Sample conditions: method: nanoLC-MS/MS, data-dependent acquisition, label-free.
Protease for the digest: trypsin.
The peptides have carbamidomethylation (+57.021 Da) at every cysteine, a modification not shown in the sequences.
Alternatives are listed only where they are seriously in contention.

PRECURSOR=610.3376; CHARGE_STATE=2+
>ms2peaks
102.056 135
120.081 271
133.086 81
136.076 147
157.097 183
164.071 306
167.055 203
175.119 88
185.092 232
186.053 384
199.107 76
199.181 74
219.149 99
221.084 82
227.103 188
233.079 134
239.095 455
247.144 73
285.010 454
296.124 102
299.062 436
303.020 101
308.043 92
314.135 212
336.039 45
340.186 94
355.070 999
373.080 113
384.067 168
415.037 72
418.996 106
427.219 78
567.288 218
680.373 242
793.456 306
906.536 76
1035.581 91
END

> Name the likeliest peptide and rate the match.
1. SPQ[Deamidated]LLIYAASR | near certain

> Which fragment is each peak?
175.119 = y1 | 567.288 = y5 | 680.373 = y6 | 793.456 = y7 | 906.536 = y8 | 1035.581 = y9 | 185.092 = b2 | 314.135 = b3 | 427.219 = b4 | 296.124 = b3-H2O | 157.097 = a2 | 340.186 = int. PQ[Deamidated]L | 136.076 = imm(Y)